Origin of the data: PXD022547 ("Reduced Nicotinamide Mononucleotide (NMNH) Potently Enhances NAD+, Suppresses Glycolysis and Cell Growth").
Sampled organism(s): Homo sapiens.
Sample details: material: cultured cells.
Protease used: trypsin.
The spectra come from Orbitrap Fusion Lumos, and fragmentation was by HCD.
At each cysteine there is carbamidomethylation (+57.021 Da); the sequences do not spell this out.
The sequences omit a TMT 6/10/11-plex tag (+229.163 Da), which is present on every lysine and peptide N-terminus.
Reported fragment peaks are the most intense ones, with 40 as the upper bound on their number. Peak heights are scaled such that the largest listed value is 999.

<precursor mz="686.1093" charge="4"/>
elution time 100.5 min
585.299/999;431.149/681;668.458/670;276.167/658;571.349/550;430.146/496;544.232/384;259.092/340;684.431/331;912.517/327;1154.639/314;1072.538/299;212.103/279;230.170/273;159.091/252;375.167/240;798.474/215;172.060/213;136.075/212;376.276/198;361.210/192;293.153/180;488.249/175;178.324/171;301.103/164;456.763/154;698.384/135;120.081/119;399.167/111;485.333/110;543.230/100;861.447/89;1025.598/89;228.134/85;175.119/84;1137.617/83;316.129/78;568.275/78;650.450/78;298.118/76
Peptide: MPIINNLEWETVPNYLPPDTR
Conf.: 99%
Elemental formula: C122[13C]4H194N29[15N]O36S; Bonds covered: 14 of 20; Taxon: Homo sapiens; Observed mass: 2740.408 Da
Peak identities:
imm. Y: 136.075
imm. W: 159.091
y1+: 175.119
internal-PN: 212.103
internal-IN: 228.134
intact tag: 230.170
y2+: 276.167
y5++: 293.153
internal-EW-H2O: 298.118
internal-EW: 316.129
b1+: 361.210
internal-PNY: 375.167
y4+: 488.249
y5-NH3+: 568.275
b3+: 571.349
y5+: 585.299
b4+: 684.431
y6+: 698.384
b5+: 798.474
y7+: 861.447
b6+: 912.517
b7+: 1025.598
y9+: 1072.538
b8-NH3+: 1137.617
b8+: 1154.639